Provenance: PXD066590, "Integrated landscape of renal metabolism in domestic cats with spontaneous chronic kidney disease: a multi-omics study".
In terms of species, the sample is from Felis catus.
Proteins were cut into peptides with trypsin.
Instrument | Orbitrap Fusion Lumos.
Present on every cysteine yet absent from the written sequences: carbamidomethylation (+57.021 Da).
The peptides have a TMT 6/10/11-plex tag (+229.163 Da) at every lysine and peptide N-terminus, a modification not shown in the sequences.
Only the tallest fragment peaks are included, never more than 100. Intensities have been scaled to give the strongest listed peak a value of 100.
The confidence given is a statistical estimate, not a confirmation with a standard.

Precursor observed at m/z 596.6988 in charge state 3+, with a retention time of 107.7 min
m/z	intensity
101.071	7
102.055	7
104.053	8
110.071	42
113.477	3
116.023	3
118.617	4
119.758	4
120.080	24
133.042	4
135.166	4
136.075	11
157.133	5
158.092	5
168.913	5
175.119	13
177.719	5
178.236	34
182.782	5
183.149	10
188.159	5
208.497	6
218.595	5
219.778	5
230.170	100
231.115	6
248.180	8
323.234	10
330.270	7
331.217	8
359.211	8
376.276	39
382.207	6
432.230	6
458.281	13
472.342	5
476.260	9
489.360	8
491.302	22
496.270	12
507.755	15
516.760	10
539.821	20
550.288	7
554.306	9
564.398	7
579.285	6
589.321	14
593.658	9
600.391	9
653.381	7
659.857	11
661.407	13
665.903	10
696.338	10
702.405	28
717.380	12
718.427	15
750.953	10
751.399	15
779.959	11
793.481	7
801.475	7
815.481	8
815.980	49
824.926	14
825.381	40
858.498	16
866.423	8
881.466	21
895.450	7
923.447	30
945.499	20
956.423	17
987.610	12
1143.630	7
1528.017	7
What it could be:
1. EVMLVGIGDKIR	99%
Elemental formula: C74[13C]8H144N18[15N]2O21S
Precursor mass error: +0.1 ppm
Explained intensity: 28%
Bonds covered: 9 of 11
Protein: ATP synthase subunit gamma (ATP5F1C, A0ABI7YGW2)
Organism: Felis catus
Peak labels: E immonium (102.055) | M immonium (104.053) | y(1)-NH3 (158.092) | y(1) (175.119) | whole tag (230.170) | y(3)^2 (323.234) | a(1) (331.217) | b(1) (359.211) | b(2) (458.281) | b(3) (589.321) | y(9)^2 (600.391) | y(10)^2 (665.903) | b(4) (702.405) | b(10)^2 (750.953) | b(5) (801.475) | b(6) (858.498) | y(7) (987.610) | b(9) (1143.630)